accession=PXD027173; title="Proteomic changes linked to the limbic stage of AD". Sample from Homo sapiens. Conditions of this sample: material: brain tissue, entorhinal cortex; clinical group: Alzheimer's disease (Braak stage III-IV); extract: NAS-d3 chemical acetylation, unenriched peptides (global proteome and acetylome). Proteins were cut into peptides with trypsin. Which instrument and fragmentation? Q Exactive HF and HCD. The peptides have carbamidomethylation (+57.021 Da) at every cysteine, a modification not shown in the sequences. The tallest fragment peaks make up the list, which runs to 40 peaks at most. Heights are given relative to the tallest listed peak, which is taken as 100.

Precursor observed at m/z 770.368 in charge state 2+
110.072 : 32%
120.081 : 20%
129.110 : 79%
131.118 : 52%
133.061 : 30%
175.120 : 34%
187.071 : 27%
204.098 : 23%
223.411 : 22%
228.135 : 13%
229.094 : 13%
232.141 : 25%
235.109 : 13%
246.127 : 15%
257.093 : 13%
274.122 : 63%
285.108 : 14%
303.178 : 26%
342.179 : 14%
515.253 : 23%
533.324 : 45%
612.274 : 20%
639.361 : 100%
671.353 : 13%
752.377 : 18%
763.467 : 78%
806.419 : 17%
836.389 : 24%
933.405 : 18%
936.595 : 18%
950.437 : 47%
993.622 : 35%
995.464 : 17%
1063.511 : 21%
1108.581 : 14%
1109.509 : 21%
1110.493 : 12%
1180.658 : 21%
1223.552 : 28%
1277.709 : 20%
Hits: {"LCPTHADSLNNLAN": "strong, 90%"}
Formula: C63H102N20O23S
Calculated mass: 1538.7147 Da
Matched intensity: 26%
Bond coverage: 6 of 13
Observed mass: 1538.721 Da
Order taken from the database: L1-C2, P3-L9
Peak identities:
274.122  b2
110.072  Imm-H
133.061  y1
1223.552  b11
187.071  y2-17
204.098  y2
1109.509  b10
612.274  b11(2+)
995.464  b9
246.127  a2
342.179  int(LNN)